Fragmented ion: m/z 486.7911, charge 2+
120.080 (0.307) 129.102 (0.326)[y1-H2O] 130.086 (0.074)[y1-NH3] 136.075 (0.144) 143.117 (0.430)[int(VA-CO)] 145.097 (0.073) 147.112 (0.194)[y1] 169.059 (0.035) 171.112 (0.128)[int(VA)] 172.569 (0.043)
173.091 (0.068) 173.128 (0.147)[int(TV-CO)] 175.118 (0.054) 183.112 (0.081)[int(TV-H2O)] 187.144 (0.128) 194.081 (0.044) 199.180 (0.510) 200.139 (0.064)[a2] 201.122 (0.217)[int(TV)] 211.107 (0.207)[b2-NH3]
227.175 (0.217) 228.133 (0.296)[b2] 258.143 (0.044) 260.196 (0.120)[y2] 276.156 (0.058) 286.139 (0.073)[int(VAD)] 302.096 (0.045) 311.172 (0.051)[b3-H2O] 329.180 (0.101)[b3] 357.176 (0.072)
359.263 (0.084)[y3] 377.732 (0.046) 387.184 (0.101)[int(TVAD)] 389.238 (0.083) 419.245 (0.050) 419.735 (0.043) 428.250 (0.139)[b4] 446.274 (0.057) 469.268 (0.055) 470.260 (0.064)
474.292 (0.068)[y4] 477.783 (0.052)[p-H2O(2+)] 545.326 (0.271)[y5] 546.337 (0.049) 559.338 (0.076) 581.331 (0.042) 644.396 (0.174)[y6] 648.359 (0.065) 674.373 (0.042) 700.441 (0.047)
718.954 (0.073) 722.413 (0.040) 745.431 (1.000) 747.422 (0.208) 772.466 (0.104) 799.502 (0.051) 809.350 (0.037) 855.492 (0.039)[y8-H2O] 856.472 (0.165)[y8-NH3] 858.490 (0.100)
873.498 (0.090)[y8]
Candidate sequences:
1) VQTVADVLK (99%)
Elemental formula: C43H77N11O14 | Precursor mass error: +2.6 ppm | Matched intensity: 47% | Bonds covered: 8 of 8 | Protein: Probable pre-mRNA-splicing factor ATP-dependent RNA helicase mog-5 (mog-5, Q09530) | Location: 274-282 | Species: Caenorhabditis elegans

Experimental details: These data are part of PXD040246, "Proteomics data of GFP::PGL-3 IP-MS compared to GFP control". Sample origin: Caenorhabditis elegans. Recorded for this sample: material: embryos; treatment: heat stress (26 °C); extract: GFP-Trap immunoprecipitation. Enzyme: trypsin. The peptide ions were fragmented by HCD; the mass spectrometer was Orbitrap Exploris 480.